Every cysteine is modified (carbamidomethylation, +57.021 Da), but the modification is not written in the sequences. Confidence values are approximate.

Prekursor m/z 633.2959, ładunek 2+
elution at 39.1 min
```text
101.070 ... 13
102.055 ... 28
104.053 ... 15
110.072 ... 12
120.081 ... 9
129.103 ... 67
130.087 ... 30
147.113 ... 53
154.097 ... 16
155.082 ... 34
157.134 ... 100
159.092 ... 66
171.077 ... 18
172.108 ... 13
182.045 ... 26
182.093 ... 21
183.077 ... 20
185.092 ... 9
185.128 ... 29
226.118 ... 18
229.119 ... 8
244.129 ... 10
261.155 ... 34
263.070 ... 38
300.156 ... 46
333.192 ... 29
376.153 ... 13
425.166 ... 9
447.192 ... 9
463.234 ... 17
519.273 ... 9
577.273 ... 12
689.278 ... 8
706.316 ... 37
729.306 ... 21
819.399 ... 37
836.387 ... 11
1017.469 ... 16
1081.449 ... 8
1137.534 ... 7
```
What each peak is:
- 129.103: y1-H2O
- 159.092: imm W
- 147.113: y1
- 130.087: y1-NH3
- 333.192: y2
- 102.055: imm E
- 182.093: b2-H2O
- 729.306: b7-H2O
- 183.077: b2-NH3
- 101.070: a1
- 172.108: a2
- 836.387: y6
- 519.273: y3
- 1137.534: y9
Putative IDs: {"QAETSTEWWK": "near certain"}
Modifications: none
Formula: C57H80N14O19
Theoretical neutral mass: 1264.5724 Da
Precursor error: +3.8 ppm
Residues the ladder does not order: A2-T4, S5-E7

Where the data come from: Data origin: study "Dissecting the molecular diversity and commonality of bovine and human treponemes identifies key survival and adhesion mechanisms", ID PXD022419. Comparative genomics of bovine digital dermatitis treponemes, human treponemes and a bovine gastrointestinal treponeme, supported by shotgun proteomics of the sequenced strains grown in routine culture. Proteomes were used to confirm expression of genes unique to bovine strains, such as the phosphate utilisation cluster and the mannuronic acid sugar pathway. Experimental condition: organism: Treponema pedis; material: cell pellet. Cleaved with trypsin. Spectra were acquired on Q Exactive.